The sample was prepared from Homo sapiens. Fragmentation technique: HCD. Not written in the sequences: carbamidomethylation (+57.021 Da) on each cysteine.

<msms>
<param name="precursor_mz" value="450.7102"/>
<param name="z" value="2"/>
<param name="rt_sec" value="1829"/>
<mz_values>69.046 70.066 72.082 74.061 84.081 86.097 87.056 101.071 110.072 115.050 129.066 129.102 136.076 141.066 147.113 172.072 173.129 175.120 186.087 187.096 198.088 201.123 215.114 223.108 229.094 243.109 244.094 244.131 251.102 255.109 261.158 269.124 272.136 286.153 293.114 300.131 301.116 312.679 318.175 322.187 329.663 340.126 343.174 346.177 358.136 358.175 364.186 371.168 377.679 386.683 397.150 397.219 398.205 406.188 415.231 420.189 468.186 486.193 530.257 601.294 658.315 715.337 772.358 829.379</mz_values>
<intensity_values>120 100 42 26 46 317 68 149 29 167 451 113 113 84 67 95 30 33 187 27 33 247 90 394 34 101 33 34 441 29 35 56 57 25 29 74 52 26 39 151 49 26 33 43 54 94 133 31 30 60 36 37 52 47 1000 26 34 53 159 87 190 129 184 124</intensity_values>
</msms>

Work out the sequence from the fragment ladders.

The 2+ precursor at m/z 450.7102 corresponds to a neutral mass of 899.406 Da.

Series: y; read from: C-terminus; start: water plus a proton (19.018):
y1 147.113: +128.095 = K
y2 261.158: +114.045 = N
y3 318.175: +57.017 = G
y4 415.231: +97.056 = P
y5 530.257: +115.026 = D
y6 601.294: +71.037 = A
y7 658.315: +57.021 = G
y8 715.337: +57.022 = G
y9 772.358: +57.021 = G
y10 829.379: +57.021 = G
Remainder from the last y ion to MH+: 71.03 = A

From the N-terminus, the b series, with one proton (1.007) as its origin:
b(n) 129.066: +128.059 = possibly Q, or A + G (order not shown)
b(n) 186.087: +57.021 = G
b(n) 243.109: +57.022 = G
b(n) 300.131: +57.022 = G
b(n) 371.168: +71.037 = A
b(n) 486.193: +115.025 = D

With a calculated mass of 899.410 Da, AGGGGADPGNK is the matched peptide.

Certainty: 90%
Identified fragments: 147.113 -> y1; 261.158 -> y2; 318.175 -> y3; 415.231 -> y4; 530.257 -> y5; 601.294 -> y6; 658.315 -> y7; 329.663 -> y7^2; 715.337 -> y8; 358.175 -> y8^2; 772.358 -> y9; 386.683 -> y9^2; 829.379 -> y10; 129.066 -> b2; 186.087 -> b3; 243.109 -> b4; 300.131 -> b5; 371.168 -> b6; 486.193 -> b7; 129.102 -> y1-18; 244.131 -> y2-17; 397.219 -> y4-18; 398.205 -> y4-17; 377.679 -> y9-18^2; 406.188 -> y10-18^2; 468.186 -> b7-18; 101.071 -> a2; 215.114 -> a4; 272.136 -> a5; 343.174 -> a6; 115.050 -> internal GG; 172.072 -> internal GN; 229.094 -> internal GGGG; 244.094 -> internal GAD; 269.124 -> internal PGN; 301.116 -> internal GGAD; 70.066 -> immonium P; 84.081 -> immonium K-17; 87.056 -> immonium N